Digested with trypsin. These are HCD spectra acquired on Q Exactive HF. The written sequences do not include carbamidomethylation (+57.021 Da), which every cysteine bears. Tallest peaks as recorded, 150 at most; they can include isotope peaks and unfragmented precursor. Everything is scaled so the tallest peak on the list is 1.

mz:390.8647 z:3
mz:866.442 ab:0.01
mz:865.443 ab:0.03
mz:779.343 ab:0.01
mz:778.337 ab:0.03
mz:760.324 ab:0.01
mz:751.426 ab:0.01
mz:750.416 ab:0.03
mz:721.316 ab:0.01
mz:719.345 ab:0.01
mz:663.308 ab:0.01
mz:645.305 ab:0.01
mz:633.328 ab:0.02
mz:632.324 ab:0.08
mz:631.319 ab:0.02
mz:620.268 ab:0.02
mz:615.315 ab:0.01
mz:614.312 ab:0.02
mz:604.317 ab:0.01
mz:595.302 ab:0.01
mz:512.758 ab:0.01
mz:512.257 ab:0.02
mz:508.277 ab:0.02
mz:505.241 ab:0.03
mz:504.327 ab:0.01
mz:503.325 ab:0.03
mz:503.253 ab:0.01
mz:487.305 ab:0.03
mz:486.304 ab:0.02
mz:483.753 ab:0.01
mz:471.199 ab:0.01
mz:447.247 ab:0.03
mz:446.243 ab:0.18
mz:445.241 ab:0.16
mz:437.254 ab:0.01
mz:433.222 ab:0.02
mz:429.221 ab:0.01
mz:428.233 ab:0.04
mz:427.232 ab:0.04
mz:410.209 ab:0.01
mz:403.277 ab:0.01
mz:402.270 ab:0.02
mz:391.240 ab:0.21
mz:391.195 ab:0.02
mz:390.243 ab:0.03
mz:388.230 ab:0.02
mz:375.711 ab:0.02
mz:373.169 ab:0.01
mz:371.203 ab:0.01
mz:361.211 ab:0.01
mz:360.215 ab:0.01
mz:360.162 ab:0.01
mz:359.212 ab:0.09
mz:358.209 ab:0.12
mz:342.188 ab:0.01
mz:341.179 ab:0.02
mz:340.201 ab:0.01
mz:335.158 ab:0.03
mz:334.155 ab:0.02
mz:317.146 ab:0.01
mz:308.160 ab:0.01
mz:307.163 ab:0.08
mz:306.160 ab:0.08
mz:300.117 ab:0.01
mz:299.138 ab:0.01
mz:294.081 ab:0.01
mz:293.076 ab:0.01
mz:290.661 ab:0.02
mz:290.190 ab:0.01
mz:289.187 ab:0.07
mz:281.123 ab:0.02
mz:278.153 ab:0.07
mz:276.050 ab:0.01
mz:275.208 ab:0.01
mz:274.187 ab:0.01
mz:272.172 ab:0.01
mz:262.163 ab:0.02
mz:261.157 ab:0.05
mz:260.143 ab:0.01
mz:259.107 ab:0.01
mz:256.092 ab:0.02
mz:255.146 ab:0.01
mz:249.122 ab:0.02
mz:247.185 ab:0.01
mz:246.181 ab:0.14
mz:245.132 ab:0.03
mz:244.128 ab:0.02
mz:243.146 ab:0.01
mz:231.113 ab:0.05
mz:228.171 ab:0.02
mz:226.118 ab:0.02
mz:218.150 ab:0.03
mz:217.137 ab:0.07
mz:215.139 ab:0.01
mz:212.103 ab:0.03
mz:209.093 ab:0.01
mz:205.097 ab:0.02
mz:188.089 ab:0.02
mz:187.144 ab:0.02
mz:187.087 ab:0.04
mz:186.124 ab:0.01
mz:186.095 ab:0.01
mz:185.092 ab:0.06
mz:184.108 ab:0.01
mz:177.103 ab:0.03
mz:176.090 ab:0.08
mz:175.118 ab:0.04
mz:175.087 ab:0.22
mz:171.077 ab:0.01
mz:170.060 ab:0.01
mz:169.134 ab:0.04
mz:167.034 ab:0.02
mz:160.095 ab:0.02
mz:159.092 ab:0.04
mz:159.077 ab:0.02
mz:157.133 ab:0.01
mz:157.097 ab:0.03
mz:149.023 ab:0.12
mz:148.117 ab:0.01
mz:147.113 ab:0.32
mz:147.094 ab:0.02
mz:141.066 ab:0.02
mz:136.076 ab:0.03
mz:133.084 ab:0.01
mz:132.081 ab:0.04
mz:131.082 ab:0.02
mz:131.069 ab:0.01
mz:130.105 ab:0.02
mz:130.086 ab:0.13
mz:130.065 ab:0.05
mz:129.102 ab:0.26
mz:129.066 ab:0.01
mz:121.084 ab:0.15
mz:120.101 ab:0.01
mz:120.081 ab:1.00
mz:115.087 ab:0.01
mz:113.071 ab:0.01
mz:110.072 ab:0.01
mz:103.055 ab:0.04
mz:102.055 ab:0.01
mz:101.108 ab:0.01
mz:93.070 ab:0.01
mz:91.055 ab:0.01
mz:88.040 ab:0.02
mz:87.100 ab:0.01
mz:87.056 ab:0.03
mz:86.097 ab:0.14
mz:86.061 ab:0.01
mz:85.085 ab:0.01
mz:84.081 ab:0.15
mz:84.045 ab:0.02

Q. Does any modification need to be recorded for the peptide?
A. No, none to report.

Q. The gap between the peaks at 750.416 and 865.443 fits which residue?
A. With a residue mass of 115.027, aspartate (D) matches the gap of 115.027.

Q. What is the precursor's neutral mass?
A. M = (m/z − 1.00728) × 3 = 1169.572 Da.

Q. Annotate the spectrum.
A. 120.081 -> imm F | 147.113 -> y1 | 129.102 -> y1-H2O | 84.081 -> imm K-NH3 | 121.084 -> imm F isotope | 246.181 -> y2 | 130.086 -> y1-NH3 | 278.153 -> a3 | 187.087 -> b2-H2O | 865.443 -> y8 | 750.416 -> y7 | 177.103 -> a2 | 512.257 -> y10^2 | 205.097 -> b2 | 130.105 -> y1-H2O isotope | 508.277 -> y4 | 391.195 -> internal KFD | 375.711 -> y7^2 | 433.222 -> y8^2 | 88.040 -> imm D | 228.171 -> y2-H2O | 247.185 -> y2 isotope | 243.146 -> internal GGK | 85.085 -> imm K-NH3 isotope | 148.117 -> y1 isotope | 101.108 -> imm K | 866.442 -> y8 isotope | 512.758 -> y10^2 isotope | 663.308 -> b7 | 503.253 -> y10-H2O^2 | 483.753 -> y9^2 | 751.426 -> y7 isotope | 361.211 -> y3 | 645.305 -> b7-H2O

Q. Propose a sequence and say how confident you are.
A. {"FGTDGGKFDVK": "99%"}

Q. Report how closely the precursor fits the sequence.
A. Taking 390.8645 as the calculated m/z, the error equals +0.5 ppm.

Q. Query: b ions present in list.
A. b2 and b7.

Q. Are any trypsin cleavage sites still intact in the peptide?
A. missed=1; after K7.

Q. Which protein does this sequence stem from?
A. Pectinesterase family (PBR_1877, D8DUX3), residues 123 to 133.